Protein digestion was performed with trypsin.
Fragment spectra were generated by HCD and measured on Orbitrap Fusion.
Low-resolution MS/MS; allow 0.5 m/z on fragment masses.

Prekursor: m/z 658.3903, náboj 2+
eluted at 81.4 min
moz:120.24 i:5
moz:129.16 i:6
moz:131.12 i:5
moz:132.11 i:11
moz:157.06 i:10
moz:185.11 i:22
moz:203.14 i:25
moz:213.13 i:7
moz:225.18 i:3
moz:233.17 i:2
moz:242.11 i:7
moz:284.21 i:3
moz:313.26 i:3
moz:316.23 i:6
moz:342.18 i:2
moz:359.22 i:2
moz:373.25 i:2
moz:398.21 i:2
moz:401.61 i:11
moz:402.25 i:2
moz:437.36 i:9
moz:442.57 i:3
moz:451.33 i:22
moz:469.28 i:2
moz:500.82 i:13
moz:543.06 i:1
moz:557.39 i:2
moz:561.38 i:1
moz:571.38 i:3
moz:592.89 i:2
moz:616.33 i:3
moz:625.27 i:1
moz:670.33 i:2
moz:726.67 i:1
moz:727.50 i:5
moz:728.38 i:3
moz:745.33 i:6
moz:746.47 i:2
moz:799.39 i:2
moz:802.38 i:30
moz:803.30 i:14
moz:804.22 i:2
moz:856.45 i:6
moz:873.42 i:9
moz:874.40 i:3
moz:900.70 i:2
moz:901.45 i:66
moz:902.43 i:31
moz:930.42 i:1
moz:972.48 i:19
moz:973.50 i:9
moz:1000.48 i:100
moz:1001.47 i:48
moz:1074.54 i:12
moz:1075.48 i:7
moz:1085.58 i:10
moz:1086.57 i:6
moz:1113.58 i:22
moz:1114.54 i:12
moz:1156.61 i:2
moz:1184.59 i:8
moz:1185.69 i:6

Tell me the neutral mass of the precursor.
1314.766 Da = 2 × (m/z − 1.00728).

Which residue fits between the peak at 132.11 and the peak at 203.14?
The step is 71.03; alanine (A) has residue mass 71.04 and matches it.

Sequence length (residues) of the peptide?
It contains 12 residues.

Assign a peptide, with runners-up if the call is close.
RLQAFEGVVIAI, secure, 99%

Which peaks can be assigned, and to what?
1000.48 b9+; 901.45 b8+; 1001.47 b9+ M+1; 902.43 b8+ M+1; 802.38 b7+; 203.14 y2+; 1113.58 b10+; 451.33 b4-H2O+ or b8++; 185.11 y2-H2O+; 972.48 a9+; 803.30 b7+ M+1; 500.82 b9++; 1114.54 b10+ M+1; 401.61 b7++; 132.11 y1+; 1085.58 a10+; 873.42 a8+; 1184.59 b11+; 242.11 a2+; 129.16 a1+; 1185.69 b11+ M+1; 745.33 b6+; 316.23 y3+; 727.50 b6-H2O+; 616.33 b5+; 571.38 y6+; 469.28 b4+; 592.89 b11++; 746.47 b6+ M+1

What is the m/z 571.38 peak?
You are looking at y6+ at m/z 571.38, which corresponds to the last 6 residues (GVVIAI), charge 1+.

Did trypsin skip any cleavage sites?
The number of missed sites is 1: after R1.